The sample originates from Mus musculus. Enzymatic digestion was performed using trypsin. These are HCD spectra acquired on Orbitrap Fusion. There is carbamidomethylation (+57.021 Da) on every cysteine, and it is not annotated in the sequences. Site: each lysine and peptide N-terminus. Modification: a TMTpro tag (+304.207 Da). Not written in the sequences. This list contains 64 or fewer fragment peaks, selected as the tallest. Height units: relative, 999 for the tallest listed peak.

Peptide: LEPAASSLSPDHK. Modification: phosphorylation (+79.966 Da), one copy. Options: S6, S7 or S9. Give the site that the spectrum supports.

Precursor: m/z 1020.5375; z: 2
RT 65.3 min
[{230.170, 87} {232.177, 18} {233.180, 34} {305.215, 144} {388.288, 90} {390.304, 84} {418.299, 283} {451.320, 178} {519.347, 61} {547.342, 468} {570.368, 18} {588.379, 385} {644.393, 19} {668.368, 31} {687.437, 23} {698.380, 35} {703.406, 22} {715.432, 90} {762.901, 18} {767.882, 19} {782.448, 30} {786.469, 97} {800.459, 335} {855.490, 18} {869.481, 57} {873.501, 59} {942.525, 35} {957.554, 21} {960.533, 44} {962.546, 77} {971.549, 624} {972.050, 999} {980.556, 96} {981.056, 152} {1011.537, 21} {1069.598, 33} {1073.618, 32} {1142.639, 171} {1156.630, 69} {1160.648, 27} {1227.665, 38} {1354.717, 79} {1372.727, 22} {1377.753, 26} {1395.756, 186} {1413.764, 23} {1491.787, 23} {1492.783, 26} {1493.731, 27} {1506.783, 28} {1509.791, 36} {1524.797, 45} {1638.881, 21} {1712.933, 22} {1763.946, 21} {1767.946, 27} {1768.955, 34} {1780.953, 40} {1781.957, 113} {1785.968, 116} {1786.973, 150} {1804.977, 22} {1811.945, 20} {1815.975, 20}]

The site turns out to be S9: LEPAASSLS(+79.97)PDHK. b7 at 960.533 and b8 at 1073.618: consistent with S9, not with S7. Take b6 at 873.501, b7 at 960.533 and b8 at 1073.618: this evidence fits S9 and not S6.

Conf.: 99%
Peak identities:
305.215: intact tag
390.304: a1
418.299: b1
451.320: y1
519.347: a2
547.342: b2
570.368: y2-H2O
588.379: y2
644.393: b3
687.437: a4
698.380: y11-H3PO4++
703.406: y3
715.432: b4
762.901: y12-H3PO4++
782.448: y4-H2O
786.469: b5
800.459: y4
855.490: b6-H2O
869.481: y5-H3PO4
873.501: b6
942.525: b7-H2O
960.533: b7
971.549: prec-H3PO4++
972.050: prec-H3PO4++ M+1
1011.537: prec-H2O++
1069.598: y7-H3PO4
1073.618: b8
1142.639: b9-H3PO4
1156.630: y8-H3PO4
1227.665: y9-H3PO4
1354.717: b11-H3PO4
1395.756: y11-H3PO4
1491.787: b12-H3PO4
1492.783: b12-H3PO4 M+1
1493.731: y11
1524.797: y12-H3PO4